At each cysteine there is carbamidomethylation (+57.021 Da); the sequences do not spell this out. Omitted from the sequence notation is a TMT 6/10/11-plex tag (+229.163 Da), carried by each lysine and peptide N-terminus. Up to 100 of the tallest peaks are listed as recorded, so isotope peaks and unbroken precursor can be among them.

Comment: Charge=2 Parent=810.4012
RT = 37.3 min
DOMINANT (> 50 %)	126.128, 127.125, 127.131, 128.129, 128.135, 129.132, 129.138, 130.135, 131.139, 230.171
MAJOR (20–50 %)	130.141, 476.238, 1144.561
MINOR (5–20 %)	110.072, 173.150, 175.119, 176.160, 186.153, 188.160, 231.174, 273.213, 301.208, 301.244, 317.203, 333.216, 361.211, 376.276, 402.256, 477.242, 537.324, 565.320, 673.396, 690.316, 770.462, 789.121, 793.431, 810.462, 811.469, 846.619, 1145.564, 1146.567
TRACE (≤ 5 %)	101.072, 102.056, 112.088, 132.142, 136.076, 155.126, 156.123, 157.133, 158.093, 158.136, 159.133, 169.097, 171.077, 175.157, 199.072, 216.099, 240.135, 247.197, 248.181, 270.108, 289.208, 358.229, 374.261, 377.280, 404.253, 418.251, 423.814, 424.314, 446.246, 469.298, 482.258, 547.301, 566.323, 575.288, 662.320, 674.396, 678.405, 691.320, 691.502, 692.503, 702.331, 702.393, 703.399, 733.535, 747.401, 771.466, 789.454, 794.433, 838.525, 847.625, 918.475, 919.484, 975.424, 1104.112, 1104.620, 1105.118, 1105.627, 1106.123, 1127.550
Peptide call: MDPESEGASQALR (prob. 0.99)
Modified residues: only the fixed ones
Monoisotopic mass: 1618.7824 Da
Intensity explained: 75%
Cleavages seen: 6 of 12
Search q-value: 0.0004
Protein match: Pre-B-cell leukemia transcription factor-interacting protein 1 (Pbxip1, Q3TVI8)
Protein positions: 30-42
Precursor neutral mass: 1618.788 Da
What each peak is:
- 101.072: Q immonium
- 102.056: E immonium
- 112.088: R-NH3 immonium
- 126.128: reporter
- 127.125: reporter
- 127.131: reporter
- 128.129: reporter
- 128.135: reporter
- 129.132: reporter
- 129.138: reporter
- 130.135: reporter
- 130.141: reporter
- 131.139: reporter
- 132.142: reporter 13C
- 158.093: y1-NH3
- 175.119: y1
- 230.171: whole tag
- 231.174: whole tag 13C
- 333.216: a1
- 361.211: b1
- 476.238: b2
- 477.242: b2 13C
- 702.331: b4
- 702.393: y7
- 703.399: y7 13C
- 918.475: y9
- 919.484: y9 13C
- 975.424: b7
- 1127.550: y11-NH3
- 1144.561: y11
- 1145.564: y11 13C
- 1146.567: y11 13C2

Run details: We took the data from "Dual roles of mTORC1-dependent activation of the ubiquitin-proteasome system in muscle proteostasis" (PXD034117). The sample material stems from Mus musculus. Sample conditions: material: skeletal muscle. Digestion was done with trypsin. Instrument | Q Exactive HF.